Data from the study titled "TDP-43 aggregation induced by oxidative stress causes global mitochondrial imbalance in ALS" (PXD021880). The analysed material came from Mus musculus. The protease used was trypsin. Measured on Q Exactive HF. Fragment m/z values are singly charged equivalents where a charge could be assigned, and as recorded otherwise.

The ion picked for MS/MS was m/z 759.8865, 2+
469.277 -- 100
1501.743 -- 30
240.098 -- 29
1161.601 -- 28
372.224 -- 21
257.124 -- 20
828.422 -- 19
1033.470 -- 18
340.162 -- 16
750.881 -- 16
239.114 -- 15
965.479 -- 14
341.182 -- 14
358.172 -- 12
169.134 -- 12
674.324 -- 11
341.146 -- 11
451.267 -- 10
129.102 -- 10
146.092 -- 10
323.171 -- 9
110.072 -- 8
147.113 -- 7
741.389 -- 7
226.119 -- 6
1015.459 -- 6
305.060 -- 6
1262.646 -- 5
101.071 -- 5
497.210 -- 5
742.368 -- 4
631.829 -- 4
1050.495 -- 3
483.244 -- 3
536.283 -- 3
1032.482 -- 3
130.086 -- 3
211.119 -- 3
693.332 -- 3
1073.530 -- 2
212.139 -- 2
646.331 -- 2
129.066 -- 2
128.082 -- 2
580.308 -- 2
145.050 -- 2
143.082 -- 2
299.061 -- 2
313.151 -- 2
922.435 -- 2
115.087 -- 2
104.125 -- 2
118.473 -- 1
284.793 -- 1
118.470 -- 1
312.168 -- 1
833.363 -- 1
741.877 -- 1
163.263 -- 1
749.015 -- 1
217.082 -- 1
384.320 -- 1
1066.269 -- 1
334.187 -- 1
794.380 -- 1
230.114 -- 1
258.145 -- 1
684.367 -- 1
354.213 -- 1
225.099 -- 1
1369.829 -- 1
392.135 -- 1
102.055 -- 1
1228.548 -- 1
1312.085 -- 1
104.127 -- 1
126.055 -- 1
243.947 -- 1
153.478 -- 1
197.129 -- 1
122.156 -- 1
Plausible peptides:
#1 QQTPVHSGSQPPQK: secure
PTMs: none
Elemental formula: C64H103N21O22
Monoisotopic mass: 1517.7587 Da
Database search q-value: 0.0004
Source protein: TATA box-binding protein-associated factor RNA polymerase I subunit C (Taf1c, Q6PDZ2)
Protein positions: 817-830
Order not shown by the fragments: P4-V5, P12-Q13
Matched peaks:
  101.071 a1
  110.072 imm(H)
  129.102 y1-H2O
  130.086 y1-NH3
  147.113 y1
  169.134 int. PV-CO
  197.129 int. PV
  225.099 int. HS
  226.119 int. QP
  230.114 int. QT
  239.114 b2-H2O
  240.098 b2-NH3
  257.124 b2
  258.145 y2-NH3
  313.151 int. SQP
  323.171 int. QPP
  334.187 int. PVH
  340.162 b3-H2O
  341.146 b3-NH3
  354.213 y3-H2O
  358.172 b3
  372.224 y3
  451.267 y4-H2O
  469.277 y4
  483.244 y9 2+
  536.283 b5-H2O
  580.308 y5-NH3
  631.829 y12 2+
  674.324 b6-NH3
  684.367 y6
  741.389 y7
  750.881 p-H2O 2+
  828.422 y8
  922.435 b9
  965.479 y9
  1032.482 b10-H2O
  1033.470 b10-NH3
  1050.495 b10
  1161.601 y11
  1262.646 y12